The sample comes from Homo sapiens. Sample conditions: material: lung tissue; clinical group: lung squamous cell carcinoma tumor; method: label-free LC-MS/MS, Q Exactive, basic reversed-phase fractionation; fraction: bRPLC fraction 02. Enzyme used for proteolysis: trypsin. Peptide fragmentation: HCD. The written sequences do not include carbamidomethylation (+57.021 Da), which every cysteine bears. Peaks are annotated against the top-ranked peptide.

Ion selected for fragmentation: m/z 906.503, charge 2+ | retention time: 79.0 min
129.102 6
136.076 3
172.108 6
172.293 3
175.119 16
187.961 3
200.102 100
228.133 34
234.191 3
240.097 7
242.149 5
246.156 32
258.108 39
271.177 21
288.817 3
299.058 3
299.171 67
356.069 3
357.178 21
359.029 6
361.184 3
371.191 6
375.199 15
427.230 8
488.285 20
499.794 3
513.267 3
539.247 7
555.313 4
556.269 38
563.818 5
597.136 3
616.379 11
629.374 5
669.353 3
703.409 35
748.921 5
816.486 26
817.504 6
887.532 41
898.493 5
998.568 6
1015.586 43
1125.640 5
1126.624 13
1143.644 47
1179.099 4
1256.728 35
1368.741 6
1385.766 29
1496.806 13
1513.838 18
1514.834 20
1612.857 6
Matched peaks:
175.12 → y1
246.16 → y2
375.20 → y3
488.29 → y4
616.38 → y5
703.41 → y6
816.49 → y7
887.53 → y8
1015.59 → y9
1143.64 → y10
1256.73 → y11
1385.77 → y12
1513.84 → y13
200.10 → b2
299.17 → b3
427.23 → b4
556.27 → b5
669.35 → b6
998.57 → y9-17
1125.64 → y10-18
1126.62 → y10-17
563.82 → y10-17^2+
1368.74 → y12-17
1496.81 → y13-17
539.25 → b5-17
172.11 → a2
271.18 → a3
228.13 → VQ internal
240.10 → QE-18 internal
242.15 → LQ internal
258.11 → QE internal
357.18 → VQE internal
371.19 → QEL internal
1514.83 → y13 isotope
Suggested sequence: (carb)-GVVQELQQAISKLEAR
Estimated confidence: very high
Modifications: carbamylation on the N-terminus; Share of listed intensity explained: 91%; Bonds covered: 14 of 15; Neutral mass: 1810.991 Da; Residues whose order the peaks leave open: G1-V2